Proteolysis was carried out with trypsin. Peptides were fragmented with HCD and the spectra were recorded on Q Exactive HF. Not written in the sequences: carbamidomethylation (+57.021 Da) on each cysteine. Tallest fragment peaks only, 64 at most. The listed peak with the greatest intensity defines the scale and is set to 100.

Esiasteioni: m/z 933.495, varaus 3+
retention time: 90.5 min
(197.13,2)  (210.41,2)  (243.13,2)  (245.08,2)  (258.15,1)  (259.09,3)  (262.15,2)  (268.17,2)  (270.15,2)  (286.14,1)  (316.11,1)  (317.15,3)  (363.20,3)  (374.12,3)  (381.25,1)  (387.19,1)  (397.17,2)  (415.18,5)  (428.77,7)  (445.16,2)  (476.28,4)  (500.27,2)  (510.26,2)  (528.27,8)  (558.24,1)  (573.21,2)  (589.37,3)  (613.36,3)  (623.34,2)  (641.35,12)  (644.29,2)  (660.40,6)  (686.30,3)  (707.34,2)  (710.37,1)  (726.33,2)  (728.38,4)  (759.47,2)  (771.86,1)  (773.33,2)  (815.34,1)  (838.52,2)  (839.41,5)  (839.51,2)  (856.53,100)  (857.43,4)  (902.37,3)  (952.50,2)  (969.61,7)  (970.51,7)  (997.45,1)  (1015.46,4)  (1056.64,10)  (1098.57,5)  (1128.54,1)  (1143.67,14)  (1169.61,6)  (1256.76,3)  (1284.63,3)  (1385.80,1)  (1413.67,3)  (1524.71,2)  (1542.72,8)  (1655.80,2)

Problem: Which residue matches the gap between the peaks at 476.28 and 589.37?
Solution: That is a gap of 113.09, so it matches leucine or isoleucine (L/I) (residue mass 113.08).

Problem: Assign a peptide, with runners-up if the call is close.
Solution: N[Deamidated]GLELLSELQADEELSSIPVALLTSR
Confidence: 99%

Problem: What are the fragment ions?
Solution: [(856.53, "y8+"), (1143.67, "y11+"), (641.35, "b6+"), (1056.64, "y10+"), (528.27, "b5+"), (1542.72, "b14+"), (970.51, "b9+"), (428.77, "y8++"), (969.61, "y9+"), (1169.61, "b11+"), (660.40, "y6+"), (1098.57, "b10+"), (839.41, "b8-H2O+"), (415.18, "b4+"), (857.43, "b8+"), (728.38, "b7+"), (476.28, "y4+"), (1284.63, "b12+"), (1413.67, "b13+"), (374.12, "internal DEE"), (1256.76, "y12+"), (259.09, "internal EE"), (589.37, "y5+"), (363.20, "y3+"), (613.36, "a6+"), (245.08, "internal DE"), (759.47, "y7+"), (268.17, "internal PVA"), (445.16, "internal ADEE"), (952.50, "b9-H2O+"), (500.27, "a5+"), (197.13, "internal PV"), (243.13, "internal LE"), (839.51, "y8-NH3+"), (397.17, "b4-H2O+"), (510.26, "b5-H2O+"), (623.34, "b6-H2O+"), (1655.80, "b15+"), (1524.71, "b14-H2O+"), (838.52, "y8-H2O+"), (262.15, "y2+"), (286.14, "b3+"), (381.25, "internal IPVA"), (710.37, "b7-H2O+"), (258.15, "a3+"), (316.11, "internal ADE"), (1385.80, "y13+"), (387.19, "a4+")]

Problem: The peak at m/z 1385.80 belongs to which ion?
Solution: Assignment for m/z 1385.80: y13+, i.e. the last 13 residues (ELSSIPVALLTSR), charge 1+.

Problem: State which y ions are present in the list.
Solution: y2, y3, y4, y5, y6, y7, y8, y9, y10, y11, y12 and y13.